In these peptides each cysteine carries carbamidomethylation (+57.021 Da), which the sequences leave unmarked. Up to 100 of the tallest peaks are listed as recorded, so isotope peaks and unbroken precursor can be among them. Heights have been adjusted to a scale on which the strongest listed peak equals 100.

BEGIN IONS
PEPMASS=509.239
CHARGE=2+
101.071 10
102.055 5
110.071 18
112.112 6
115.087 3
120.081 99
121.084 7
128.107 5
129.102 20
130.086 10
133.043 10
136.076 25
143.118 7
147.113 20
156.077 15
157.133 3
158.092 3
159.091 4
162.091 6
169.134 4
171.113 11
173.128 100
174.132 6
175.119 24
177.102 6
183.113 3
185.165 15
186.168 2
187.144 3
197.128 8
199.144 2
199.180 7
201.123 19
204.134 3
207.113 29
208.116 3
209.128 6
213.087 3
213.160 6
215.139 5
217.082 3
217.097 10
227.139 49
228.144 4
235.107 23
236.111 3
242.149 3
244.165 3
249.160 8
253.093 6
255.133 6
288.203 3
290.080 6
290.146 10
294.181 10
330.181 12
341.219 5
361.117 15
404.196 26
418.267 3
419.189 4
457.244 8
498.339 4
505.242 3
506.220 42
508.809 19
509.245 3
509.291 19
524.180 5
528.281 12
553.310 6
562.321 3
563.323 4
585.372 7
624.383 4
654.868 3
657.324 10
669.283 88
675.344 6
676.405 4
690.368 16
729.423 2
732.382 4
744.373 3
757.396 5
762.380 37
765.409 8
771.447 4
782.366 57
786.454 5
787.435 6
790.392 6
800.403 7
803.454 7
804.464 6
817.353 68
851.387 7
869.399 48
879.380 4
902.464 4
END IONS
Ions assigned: imm E (102.055); imm F (120.081); imm F isotope (121.084); y1-H2O+ (129.102); y1-NH3+ (130.086); imm C(cam) (133.043); imm Y (136.076); y1+ (147.113); a2+ (173.128); a2+ isotope (174.132); b2-H2O+ (183.113); b2+ (201.123); y2+ (294.181); int CEA (361.117); y3+ (457.244); int CEAY (524.180); y4+ (528.281); y5+ (657.324); y6+ (817.353)
Proposed peptide: SICEAYFK - very likely
PTMs: only the fixed ones; Chemical formula: C46H68N10O14S; Bond coverage: 6 of 7; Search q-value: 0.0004; Order taken from the database: S1-I2
Probable second peptide in the scan: FSLYSEDR (2+), giving y1+ (175.119); b2+ (235.107); y2+ (290.146); y3+ (419.189); y4+ (506.220); y5+ (669.283); y6+ (782.366); y7+ (869.399)

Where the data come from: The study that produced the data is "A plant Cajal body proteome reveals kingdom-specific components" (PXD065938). Organism(s): Nicotiana benthamiana. Experimental condition: material: leaf nuclear fractions and isolated Cajal bodies; extract: fluorescence-activated sorted nuclei and particles, crosslink reversed; method: label-free, Orbitrap Exploris 480, top20 HCD; pooled peak list. The protease here was trypsin. The software merged each recognised isotope cluster into one peak at charge 1.